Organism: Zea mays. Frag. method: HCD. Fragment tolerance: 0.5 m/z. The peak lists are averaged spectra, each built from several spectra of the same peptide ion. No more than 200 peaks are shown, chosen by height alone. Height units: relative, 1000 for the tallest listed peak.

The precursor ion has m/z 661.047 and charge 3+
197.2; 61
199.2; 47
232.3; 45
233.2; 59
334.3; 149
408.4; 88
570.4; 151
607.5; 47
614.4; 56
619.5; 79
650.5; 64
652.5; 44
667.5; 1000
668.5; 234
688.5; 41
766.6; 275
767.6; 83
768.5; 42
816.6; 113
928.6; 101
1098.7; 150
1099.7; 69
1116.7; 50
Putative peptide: IRM(ox)TTPVLTSVVPGAGPLR - high
PTMs: oxidation on M3
Elemental formula: C87H153N25O25S
Cleavages seen: 7 of 18
Order not fixed by the main ion series: I1-T5, P6-V7, T9-S10, G14-R19
Marked peaks:
  570.4 y6
  667.5 y7
  334.3 y7^2+
  766.6 y8
  619.5 b5
  408.4 b7^2+
  928.6 b8
  1116.7 b10
  650.5 y7-17
  1098.7 b10-18
  688.5 a6
  668.5 y7 M+1
  767.6 y8 M+1